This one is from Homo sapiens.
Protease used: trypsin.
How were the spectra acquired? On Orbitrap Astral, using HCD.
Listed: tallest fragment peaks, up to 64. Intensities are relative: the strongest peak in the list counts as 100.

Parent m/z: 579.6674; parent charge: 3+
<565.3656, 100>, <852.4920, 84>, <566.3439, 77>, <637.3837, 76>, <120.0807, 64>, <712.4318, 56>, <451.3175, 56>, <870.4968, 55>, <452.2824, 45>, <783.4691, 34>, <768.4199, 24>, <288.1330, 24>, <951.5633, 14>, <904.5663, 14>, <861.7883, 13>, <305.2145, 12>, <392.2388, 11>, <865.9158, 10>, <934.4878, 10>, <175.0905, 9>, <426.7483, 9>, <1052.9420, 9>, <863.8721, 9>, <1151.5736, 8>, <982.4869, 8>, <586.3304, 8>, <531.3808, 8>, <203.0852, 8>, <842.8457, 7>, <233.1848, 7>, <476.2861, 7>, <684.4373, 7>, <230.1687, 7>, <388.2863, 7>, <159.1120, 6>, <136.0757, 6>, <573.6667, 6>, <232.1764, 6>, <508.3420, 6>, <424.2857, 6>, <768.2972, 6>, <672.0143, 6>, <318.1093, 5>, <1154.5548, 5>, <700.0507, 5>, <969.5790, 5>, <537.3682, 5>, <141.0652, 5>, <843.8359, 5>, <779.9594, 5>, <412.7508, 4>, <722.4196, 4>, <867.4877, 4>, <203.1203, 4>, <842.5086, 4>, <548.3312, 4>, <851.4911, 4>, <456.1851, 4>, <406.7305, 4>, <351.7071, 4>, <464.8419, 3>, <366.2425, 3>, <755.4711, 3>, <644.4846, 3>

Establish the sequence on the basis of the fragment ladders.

A precursor at m/z 579.6674 with charge 3+ means a neutral mass of 1735.980 Da.

Starting from water plus a proton (19.018), the y series reads from the C-terminus:
y1 451.3175: +432.2997 = K(+304.21)
y2 566.3439: +115.0264 = D
y3 637.3837: +71.0398 = A
y4 768.4199: +131.0362 = M
y5 867.4877: +99.0678 = V
From: last y ion; to: whole peptide (MH+); difference: 869.50 = an unresolved gap

Beginning at a proton (1.007), read the b ions from the N-terminus:
b1 452.2824: +451.2751 = F with the terminal +304.21
b2 565.3656: +113.0832 = L/I
b3 712.4318: +147.0662 = F
b4 783.4691: +71.0373 = A
b5 870.4968: +87.0277 = S

Peptide: [+304.2071]-FLFASVMADK[+304.2071] | calculated mass: 1735.983 Da. These steps cannot tell L from I.

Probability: 99%
Interpreted peaks:
- 120.0807: immonium F
- 175.0905: internal-MA-CO
- 203.0852: internal-MA
- 305.2145: cleaved tag
- 318.1093: internal-MAD
- 424.2857: a1
- 451.3175: y1
- 452.2824: b1
- 537.3682: a2
- 548.3312: y2-H2O
- 565.3656: b2
- 566.3439: y2
- 573.6667: p-H2O+++
- 637.3837: y3
- 684.4373: a3
- 712.4318: b3
- 755.4711: a4
- 768.4199: y4
- 783.4691: b4
- 842.5086: a5
- 852.4920: b5-H2O
- 867.4877: y5
- 870.4968: b5
- 951.5633: b6-H2O